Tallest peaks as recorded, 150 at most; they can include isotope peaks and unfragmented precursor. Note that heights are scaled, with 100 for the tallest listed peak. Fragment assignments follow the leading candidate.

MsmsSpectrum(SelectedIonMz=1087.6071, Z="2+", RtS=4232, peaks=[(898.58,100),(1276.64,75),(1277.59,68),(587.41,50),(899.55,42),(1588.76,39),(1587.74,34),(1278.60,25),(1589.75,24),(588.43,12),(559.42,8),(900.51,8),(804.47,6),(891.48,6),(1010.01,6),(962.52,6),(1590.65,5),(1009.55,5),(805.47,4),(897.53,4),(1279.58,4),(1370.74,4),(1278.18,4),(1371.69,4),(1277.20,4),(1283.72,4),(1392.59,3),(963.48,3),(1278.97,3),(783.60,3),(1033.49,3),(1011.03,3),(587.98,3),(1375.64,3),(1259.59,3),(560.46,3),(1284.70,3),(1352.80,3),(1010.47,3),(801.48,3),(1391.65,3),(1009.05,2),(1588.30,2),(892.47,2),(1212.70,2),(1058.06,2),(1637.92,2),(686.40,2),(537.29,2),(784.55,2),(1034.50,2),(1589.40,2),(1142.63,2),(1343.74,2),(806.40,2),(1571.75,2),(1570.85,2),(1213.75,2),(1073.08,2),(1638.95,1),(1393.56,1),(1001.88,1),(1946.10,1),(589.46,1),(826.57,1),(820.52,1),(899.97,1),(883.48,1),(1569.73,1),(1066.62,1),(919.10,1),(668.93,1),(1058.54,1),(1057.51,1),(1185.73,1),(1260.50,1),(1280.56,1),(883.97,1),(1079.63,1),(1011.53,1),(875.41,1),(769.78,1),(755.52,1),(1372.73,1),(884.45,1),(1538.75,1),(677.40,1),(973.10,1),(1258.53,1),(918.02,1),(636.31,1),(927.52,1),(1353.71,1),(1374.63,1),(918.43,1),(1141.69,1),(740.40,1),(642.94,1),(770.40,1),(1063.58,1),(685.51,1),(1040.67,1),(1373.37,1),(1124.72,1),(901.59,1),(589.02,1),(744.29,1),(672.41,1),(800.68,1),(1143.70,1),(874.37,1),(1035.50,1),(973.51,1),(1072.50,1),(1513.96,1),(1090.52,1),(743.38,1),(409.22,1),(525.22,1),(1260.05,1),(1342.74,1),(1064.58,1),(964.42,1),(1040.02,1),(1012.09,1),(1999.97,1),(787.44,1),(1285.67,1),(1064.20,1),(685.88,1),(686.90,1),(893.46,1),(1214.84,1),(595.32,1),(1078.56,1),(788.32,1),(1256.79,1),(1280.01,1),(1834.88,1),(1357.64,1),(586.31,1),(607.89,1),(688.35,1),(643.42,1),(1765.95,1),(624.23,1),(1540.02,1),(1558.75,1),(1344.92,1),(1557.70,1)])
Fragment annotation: 537.29 y4; 804.47 y7 +PAV; 891.48 y8 +S; 962.52 y9 +A; 1033.49 y10 +A; 1276.64 y12 +WG; 1391.65 y13 +D; 1587.74 y15 +PV; 587.41 b1 +(+229.16)-K(+229.16); 783.60 b3 +PV; 898.58 b4 +D; 1212.70 b7 +WGA; 1283.72 b8 +A; 1370.74 b9 +S; 1637.92 b12 +PAV; 1259.59 y12-17; 1352.80 b9-18; 559.42 a1; 784.55 b3 isotope; 892.47 y8 isotope; 899.55 b4 isotope; 963.48 y9 isotope; 1034.50 y10 isotope; 1213.75 b7 isotope; 1284.70 b8 isotope; 1371.69 b9 isotope; 1638.95 b12 isotope
Plausible peptides:
* (+229.16)-K(+229.16)PVDWGAASPAVQSFR 99%
PTMs: a TMT 6/10/11-plex tag on the N-terminus and a TMT 6/10/11-plex tag on K1; Chemical formula: C94[13C]8H158N24[15N]2O26; Calculated mass: 2173.2050 Da; Explained intensity: 53%; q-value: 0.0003

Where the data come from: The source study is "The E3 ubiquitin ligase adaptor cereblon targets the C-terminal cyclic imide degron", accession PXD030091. Organisms in this study: Homo sapiens and Bos taurus. Digestion: trypsin. Spectra were recorded on Orbitrap Fusion Lumos using CID fragmentation. Low-resolution MS/MS; allow 0.5 m/z on fragment masses.